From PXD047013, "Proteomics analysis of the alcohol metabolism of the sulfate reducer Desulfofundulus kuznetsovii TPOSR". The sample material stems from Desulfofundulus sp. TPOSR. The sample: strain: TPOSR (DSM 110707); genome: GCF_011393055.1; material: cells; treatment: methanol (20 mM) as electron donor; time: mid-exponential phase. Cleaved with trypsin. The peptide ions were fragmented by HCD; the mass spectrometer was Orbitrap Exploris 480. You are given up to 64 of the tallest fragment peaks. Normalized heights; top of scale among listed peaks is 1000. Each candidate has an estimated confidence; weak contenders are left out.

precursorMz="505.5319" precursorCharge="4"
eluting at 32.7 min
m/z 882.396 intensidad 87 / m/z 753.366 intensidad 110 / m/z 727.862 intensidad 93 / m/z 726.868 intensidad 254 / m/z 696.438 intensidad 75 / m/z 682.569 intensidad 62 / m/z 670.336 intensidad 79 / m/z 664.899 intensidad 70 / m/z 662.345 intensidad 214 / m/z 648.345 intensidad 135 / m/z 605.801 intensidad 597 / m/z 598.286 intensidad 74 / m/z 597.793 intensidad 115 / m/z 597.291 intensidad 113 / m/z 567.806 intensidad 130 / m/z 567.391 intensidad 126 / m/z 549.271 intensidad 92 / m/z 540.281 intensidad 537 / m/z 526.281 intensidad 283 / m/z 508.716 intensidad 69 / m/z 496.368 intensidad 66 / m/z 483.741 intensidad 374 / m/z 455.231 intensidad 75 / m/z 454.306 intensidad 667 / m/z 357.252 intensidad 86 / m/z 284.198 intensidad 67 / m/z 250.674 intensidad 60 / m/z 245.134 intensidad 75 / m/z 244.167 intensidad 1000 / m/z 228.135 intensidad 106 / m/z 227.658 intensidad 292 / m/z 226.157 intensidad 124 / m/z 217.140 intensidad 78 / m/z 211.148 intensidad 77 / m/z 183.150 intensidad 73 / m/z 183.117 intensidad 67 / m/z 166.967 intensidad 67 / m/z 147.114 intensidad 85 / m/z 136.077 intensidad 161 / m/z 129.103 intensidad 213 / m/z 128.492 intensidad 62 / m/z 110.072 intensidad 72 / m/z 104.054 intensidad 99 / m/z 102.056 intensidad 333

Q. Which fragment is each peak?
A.
E immonium 102.056
M immonium 104.054
H immonium 110.072
y1-H2O 129.103
y1 147.114
internal-LP-CO 183.150
internal-LP 211.148
internal-IM-CO 217.140
y2-H2O 226.157
y4 2+ 227.658
b2 228.135
y2 244.167
internal-IM 245.134
y5 2+ 284.198
y3 357.252
y4 454.306
b8 2+ 455.231
b9 2+ 483.741
b10 2+ 540.281
y5 567.391
b11-NH3 2+ 597.291
b11-NH3 2+ isotope 597.793
b11 2+ 605.801
b12 2+ 662.345
y12-H2O 2+ 664.899
y6 696.438
b13 2+ 726.868

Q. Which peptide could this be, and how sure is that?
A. LNKDDSVHGIMIELPLPK [99%]